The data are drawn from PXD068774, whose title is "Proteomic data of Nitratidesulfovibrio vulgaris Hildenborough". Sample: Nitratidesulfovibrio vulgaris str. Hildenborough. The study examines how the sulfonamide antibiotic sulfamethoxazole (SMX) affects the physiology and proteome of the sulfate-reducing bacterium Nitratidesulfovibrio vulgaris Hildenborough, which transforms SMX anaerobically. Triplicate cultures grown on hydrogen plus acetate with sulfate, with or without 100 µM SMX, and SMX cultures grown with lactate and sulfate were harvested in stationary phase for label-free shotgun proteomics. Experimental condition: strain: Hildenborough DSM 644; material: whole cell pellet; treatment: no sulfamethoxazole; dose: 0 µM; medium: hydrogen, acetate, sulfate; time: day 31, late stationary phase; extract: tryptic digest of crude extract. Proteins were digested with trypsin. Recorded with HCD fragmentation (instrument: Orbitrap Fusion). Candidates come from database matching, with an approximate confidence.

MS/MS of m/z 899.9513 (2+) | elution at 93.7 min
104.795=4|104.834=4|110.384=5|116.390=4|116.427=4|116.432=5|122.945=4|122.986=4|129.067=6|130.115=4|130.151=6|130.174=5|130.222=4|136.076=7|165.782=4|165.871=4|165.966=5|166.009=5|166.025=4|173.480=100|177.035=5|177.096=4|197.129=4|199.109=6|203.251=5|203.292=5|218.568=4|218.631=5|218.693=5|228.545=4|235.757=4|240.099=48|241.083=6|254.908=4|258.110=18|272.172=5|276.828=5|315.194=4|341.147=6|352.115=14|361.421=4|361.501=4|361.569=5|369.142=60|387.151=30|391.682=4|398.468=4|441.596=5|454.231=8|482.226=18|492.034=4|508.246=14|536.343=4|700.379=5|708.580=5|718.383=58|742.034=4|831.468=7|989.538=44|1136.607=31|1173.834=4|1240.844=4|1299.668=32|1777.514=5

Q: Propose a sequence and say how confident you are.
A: {"EQEIYFGTLPLMTEK": "99%"}

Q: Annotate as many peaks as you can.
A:
m/z 508.246: y4
m/z 718.383: y6
m/z 831.468: y7
m/z 989.538: y9
m/z 1136.607: y10
m/z 1299.668: y11
m/z 258.110: b2
m/z 387.151: b3
m/z 700.379: y6-H2O
m/z 240.099: b2-H2O
m/z 241.083: b2-NH3
m/z 369.142: b3-H2O
m/z 482.226: b4-H2O
m/z 136.076: Imm-Y

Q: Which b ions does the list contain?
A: b2 and b3.

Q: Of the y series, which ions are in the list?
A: y4, y6, y7, y9, y10 and y11.

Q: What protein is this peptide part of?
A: DNA-directed RNA polymerase subunit beta (rpoB, Q727C7), residues 117 to 131.

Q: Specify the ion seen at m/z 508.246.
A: Ion y4 is the peak at m/z 508.246: the last 4 residues (MTEK), charge 1+.